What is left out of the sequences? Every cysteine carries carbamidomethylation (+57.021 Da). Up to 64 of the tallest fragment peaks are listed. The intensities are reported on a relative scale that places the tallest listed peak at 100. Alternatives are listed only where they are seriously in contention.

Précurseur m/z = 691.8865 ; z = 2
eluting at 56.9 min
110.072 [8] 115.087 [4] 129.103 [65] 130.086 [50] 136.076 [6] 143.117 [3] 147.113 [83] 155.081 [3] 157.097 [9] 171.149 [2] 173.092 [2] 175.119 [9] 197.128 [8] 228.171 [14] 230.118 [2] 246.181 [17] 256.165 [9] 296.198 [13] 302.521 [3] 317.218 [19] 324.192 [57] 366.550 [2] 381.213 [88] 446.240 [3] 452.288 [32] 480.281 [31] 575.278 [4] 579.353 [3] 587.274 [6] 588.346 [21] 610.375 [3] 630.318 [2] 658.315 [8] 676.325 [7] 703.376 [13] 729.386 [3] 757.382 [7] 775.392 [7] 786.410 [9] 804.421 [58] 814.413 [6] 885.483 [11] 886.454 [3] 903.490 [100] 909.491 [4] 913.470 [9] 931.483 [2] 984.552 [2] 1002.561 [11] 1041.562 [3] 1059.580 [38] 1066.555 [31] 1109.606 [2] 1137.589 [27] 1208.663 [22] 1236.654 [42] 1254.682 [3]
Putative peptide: [Gln->pyro-Glu]-QLVGVVTDRDAVK
Probability correct: 99%
Modified residues: cyclisation to pyroglutamate on the N-terminus; Monoisotopic mass: 1381.7565 Da; Measured neutral mass: 1381.758 Da; Stretches of unproven order: Q1-V3, R9-D10
Identified fragments: y1-H2O at 129.103, y1-NH3 at 130.086, y1 at 147.113, int. VG at 157.097, a2 at 197.128, y2-H2O at 228.171, y2 at 246.181, int. VGV at 256.165, a3 at 296.198, y3 at 317.218, b3 at 324.192, b4 at 381.213, a5 at 452.288, b5 at 480.281, b6 at 579.353, y5 at 588.346, y6 at 703.376, y7-H2O at 786.410, y7 at 804.421, y8-H2O at 885.483, y8 at 903.490, y9-H2O at 984.552, y9 at 1002.561, y10-H2O at 1041.562, y10 at 1059.580, b10 at 1066.555, b11 at 1137.589, a12 at 1208.663, b12 at 1236.654

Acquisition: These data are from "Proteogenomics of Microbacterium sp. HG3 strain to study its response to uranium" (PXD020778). Sample source (organism): Microbacterium sp. Sample conditions: strain: HG3. The proteins were cleaved with trypsin. The mass spectrometer used for acquisition was Q Exactive HF.